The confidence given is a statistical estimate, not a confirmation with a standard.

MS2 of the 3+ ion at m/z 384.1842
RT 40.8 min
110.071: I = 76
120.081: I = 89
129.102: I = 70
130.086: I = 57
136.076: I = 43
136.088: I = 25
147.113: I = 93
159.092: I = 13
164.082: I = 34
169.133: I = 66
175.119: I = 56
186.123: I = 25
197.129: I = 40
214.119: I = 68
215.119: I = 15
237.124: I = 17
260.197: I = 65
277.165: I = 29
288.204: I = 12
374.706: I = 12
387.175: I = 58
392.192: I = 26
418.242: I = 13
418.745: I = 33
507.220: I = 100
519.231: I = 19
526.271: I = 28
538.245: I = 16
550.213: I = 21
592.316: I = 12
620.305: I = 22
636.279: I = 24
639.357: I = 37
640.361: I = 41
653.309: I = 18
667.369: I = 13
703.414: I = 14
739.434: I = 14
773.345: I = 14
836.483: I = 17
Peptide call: LTYHGVSPC(+45.99)K (confidence 90%)
PTMs: methylthio (MMTS) blocking on C9
Calculated mass: 1149.5311 Da
Share of listed intensity explained: 34%
Observed mass: 1149.531 Da
Stretches of unproven order: T2-Y3, G5-C9
Fragment assignments:
ion	m/z
y1	147.113
H immonium	110.071
y1-18	129.102
y7^2	387.175
y1-17	130.086
Y immonium	136.076
b2-18	197.129
y6	636.279
y9^2	519.231
y7	773.345

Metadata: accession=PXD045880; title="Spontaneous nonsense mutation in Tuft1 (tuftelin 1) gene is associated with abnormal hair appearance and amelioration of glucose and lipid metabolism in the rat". Source species: Rattus norvegicus. Digestion protease: trypsin. Instrument: Orbitrap Exploris 480; fragmentation: HCD.